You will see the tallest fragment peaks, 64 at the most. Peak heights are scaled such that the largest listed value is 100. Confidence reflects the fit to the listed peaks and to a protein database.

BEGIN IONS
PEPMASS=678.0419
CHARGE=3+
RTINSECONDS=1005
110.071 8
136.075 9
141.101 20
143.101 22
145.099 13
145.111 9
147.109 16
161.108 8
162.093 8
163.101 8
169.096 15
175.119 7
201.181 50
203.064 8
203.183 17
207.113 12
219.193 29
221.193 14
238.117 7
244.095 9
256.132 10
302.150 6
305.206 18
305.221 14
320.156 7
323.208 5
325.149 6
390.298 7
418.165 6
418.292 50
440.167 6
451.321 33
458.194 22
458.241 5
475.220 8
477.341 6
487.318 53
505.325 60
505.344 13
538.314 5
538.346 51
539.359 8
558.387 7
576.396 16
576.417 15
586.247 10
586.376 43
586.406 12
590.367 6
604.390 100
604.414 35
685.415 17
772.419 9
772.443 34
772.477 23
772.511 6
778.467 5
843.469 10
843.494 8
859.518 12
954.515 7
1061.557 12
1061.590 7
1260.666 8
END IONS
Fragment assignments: 451.321 is y1, 538.346 is y2, 685.415 is y3, 772.443 is y4, 843.494 is y5, 418.292 is b1, 505.325 is b2, 604.390 is b3, 772.477 is b5, 859.518 is b6, 1061.590 is b8, 1260.666 is b10, 954.515 is y6-NH3, 487.318 is b2-H2O, 586.376 is b3-H2O, 390.298 is a1, 477.341 is a2, 576.396 is a3, 141.101 is internal PA-CO, 169.096 is internal PA, 203.064 is internal SD, 586.247 is internal PASSDQ
Best match: [iTRAQ8plex]-LSVPASSDQASFSK[iTRAQ8plex]
Probability correct: 99%
Modified residues: an iTRAQ 8-plex tag on the N-terminus and an iTRAQ 8-plex tag on K14
Chemical formula: C75[13C]14H146N22[15N]2O29
Theoretical neutral mass: 2031.1098 Da
Mass error: -2.9 ppm
Intensity explained: 54%
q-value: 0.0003
Residues whose order the peaks leave open: P4-A5, S7-D8

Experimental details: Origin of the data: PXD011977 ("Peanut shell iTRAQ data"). In terms of species, the sample is from Arachis hypogaea. The sample: run type: fraction series; material: shell; extract: high-pH reversed-phase peptide fraction; itraq channels: mixed treatment conditions. Digested with trypsin. Instrument | TripleTOF 5600.